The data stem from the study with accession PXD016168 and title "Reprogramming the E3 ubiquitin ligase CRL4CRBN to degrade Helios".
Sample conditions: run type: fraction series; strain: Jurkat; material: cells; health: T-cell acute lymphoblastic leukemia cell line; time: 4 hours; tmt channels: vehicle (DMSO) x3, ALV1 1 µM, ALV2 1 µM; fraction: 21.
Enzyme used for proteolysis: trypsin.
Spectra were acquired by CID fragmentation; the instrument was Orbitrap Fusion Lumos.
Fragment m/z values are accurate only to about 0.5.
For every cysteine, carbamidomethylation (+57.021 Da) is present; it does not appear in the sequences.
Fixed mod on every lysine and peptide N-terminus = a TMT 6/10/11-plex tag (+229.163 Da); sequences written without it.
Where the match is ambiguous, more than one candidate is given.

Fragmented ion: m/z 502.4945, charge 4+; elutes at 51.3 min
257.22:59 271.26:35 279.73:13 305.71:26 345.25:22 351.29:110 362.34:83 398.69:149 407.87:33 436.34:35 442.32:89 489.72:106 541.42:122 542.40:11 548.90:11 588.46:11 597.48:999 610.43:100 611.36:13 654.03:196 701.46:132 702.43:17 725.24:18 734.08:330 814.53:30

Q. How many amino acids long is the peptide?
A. Length: 14 residues.

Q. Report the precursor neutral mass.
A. In daltons, 2005.949, from (m/z − 1.00728) × 4.

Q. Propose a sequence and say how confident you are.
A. DPVCLPCDHVHCLR, near certain, 99%

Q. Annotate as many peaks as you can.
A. 345.25 = b1, 351.29 = b4(2+), 398.69 = y9(3+), 407.87 = b5(2+), 436.34 = y10(3+), 442.32 = b2, 489.72 = y11(3+), 541.42 = b3, 542.40 = b3 iso1, 597.48 = y9(2+), 654.03 = y10(2+), 701.46 = b4, 702.43 = b4 iso1, 734.08 = y11(2+), 814.53 = b5

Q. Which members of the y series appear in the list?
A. y9, y10 and y11.

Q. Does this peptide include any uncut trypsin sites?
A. There are none.

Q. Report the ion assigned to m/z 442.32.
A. m/z 442.32 is due to b2, that is, the first 2 residues (DP), charge 1+.

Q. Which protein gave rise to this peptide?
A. E3 ubiquitin-protein ligase RNF213 (RNF213, Q63HN8), residues 4006 to 4019.